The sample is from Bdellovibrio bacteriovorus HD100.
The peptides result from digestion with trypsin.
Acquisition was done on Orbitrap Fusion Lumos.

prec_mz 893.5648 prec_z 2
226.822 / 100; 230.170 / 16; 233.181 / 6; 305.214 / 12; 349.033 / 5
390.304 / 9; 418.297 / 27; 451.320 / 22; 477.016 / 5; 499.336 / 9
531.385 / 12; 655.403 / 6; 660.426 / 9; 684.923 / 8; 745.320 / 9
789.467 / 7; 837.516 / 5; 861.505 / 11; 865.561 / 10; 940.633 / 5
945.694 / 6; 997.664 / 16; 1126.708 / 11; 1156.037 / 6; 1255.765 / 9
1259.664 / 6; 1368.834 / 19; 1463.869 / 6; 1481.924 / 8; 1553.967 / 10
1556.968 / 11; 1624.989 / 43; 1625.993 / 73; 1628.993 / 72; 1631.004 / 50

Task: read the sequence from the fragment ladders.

The precursor ion (m/z 893.5648, charge 2+) has a neutral mass of 1785.115 Da.

y series, read from the C-terminus, starting from water plus a proton (19.018):
y1 451.320: +432.302 = K(+304.21)
y(n) 997.664: +546.344 = tentatively K(+304.21) + N, order unknown
y(n) 1126.708: +129.044 = E
y(n) 1368.834: +242.126 = tentatively E + L/I, order unknown
Going from the last y ion to the whole peptide (MH+): 417.29 = L/I with the terminal +304.21

b ions, from the N-terminus, starting at a proton (1.007):
b1 418.297: +417.290 = L/I with the terminal +304.21
b2 531.385: +113.088 = L/I
b3 660.426: +129.041 = E
b4 789.467: +129.041 = E

Result: [TMTpro]-LLEE[546.344]K[TMTpro], incomplete where a mass is shown. Leu and Ile weigh the same, so both are written L.

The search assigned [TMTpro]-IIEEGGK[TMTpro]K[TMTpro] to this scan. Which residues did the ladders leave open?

546.344: GGK[TMTpro], 546.345 by calculation
Peptide mass: 1785.118 Da (calculated).

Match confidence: confident
Fragment annotation: {"y1": 451.320, "y4": 997.664, "y4++": 499.336, "y5": 1126.708, "y7": 1368.834, "y7++": 684.923, "b1": 418.297, "b2": 531.385, "b3": 660.426, "b4": 789.467, "a1": 390.304, "whole tag": 305.214}